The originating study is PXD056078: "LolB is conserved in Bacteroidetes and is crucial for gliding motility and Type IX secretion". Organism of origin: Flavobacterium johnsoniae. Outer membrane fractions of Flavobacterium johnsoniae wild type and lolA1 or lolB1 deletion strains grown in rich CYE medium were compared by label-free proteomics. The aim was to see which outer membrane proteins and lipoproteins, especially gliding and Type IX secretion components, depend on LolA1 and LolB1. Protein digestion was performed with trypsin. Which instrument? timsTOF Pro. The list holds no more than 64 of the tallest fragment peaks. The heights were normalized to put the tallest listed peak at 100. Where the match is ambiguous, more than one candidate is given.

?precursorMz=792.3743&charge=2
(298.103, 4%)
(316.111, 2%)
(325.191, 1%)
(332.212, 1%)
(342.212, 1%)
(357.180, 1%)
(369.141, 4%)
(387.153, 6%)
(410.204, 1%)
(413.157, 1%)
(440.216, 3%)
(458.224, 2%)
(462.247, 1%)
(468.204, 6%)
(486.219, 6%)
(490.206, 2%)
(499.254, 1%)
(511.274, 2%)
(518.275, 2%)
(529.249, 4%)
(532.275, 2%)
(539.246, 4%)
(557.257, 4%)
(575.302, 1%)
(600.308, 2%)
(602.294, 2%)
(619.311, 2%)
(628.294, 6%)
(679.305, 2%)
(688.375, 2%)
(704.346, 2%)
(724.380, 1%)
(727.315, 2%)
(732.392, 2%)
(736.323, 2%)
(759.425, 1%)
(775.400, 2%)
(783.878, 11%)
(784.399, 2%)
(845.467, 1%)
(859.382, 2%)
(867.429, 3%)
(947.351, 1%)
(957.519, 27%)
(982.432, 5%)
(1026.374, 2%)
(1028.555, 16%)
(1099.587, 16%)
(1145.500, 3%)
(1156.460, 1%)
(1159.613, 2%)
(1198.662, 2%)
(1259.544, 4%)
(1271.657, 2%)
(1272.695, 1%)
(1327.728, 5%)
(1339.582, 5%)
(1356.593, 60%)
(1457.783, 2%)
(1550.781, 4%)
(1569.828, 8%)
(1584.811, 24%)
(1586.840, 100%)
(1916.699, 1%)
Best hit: INPNYDYEEDLAK [probable, 90%]
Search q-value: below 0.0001
Protein match: DUF2723 domain-containing protein (SAMN05444388_101302, A0A1M6RAS5)
Protein positions: 426-438
Organism: Flavobacterium johnsoniae
Precursor neutral mass: 1582.734 Da
Annotation: 325.191 -> b3, 575.302 -> y5, 602.294 -> b5, 704.346 -> y6, 727.315 -> y12-17^2, 982.432 -> y8, 1145.500 -> y9, 1259.544 -> y10, 1339.582 -> y11-17, 1356.593 -> y11
Probable second peptide in the scan: EEGAVAAPTAGLHFSK/2 at m/z 792.90, with 387.153 -> b4, 486.219 -> b5, 518.275 -> y4, 557.257 -> b6, 628.294 -> b7, 688.375 -> y6, 957.519 -> y9, 1028.555 -> y10, 1099.587 -> y11, 1198.662 -> y12